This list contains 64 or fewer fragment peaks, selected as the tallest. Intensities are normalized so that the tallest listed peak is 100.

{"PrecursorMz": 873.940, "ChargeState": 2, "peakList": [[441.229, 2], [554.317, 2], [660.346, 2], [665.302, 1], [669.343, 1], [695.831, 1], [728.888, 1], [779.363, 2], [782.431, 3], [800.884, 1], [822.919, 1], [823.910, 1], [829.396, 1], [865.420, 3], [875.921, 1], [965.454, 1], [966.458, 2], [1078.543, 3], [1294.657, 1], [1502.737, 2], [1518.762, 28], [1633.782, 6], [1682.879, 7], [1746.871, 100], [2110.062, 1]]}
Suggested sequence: IDPEK[hydroxyisobutyryl]LSVNSHFM[Oxidation]K, 0.85 or other, 0.15
Modified residues: hydroxyisobutyrylation on K5 and oxidation on M13 | Protein's organism: Mus musculus | Residues the ladder does not order: P3-K5, S7-V8, S10-M13
Assignments: 665.30 y5 | 779.36 y6 | 965.45 y8 | 1078.54 y9 | 1518.76 y12 | 1633.78 y13 | 669.34 b5 | 782.43 b6 | 800.88 b13^2+ | 865.42 precursor-NH3^2+ | 1746.87 precursor | 554.32 internal PEK[hydroxyisobutyryl]L

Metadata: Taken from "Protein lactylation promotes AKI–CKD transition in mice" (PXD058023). Sample origin: Mus musculus. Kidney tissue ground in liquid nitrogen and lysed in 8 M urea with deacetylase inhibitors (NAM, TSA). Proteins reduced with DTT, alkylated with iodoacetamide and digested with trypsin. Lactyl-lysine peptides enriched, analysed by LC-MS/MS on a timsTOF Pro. Sample conditions: material: kidney. Protein cleavage by trypsin. The instrument in this experiment was timsTOF Pro. Multiply charged fragments may be listed at their singly charged m/z, since the data were charge-deconvoluted.